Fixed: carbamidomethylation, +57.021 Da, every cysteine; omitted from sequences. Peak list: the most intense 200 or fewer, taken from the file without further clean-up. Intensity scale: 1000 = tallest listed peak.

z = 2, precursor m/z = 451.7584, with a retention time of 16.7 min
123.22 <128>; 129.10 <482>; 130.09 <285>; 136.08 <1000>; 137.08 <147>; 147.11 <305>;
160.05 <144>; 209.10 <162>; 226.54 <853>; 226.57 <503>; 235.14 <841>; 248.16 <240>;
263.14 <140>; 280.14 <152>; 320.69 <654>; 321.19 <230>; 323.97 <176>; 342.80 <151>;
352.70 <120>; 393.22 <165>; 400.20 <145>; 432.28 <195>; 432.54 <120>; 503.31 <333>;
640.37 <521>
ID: YVHAALTK
ID confidence: 0.99
Mods: none
Elemental formula: C42H67N11O11
Calculated monoisotopic mass: 901.5022 Da
Precursor mass error: +0.1 ppm
Share of listed intensity explained: 73%
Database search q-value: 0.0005
Source protein: Carbohydrate ABC transporter substrate-binding protein, CUT1 family (SAMN02745226_00049, A0A1M7RR52)
Taxon: Fervidobacterium gondwanense
Neutral mass: 901.502 Da
Order not fixed by the main ion series: Y1-V2, A5-L6
Annotated peaks:
147.11 → y1
248.16 → y2
432.28 → y4
503.31 → y5
640.37 → y6
320.69 → y6²⁺
263.14 → b2
400.20 → b3
129.10 → y1-H2O
130.09 → y1-NH3
235.14 → a2
209.10 → HA internal
280.14 → HAA internal
393.22 → HAAL internal
136.08 → imm Y
137.08 → imm Y 13C
321.19 → y6²⁺ 13C

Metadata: Biological source: Fervidobacterium gondwanense DSM 13020. Sample details: strain: DSM 13020; genome: CP126501. Proteolysis was carried out with trypsin. Instrument used: Orbitrap Exploris 480.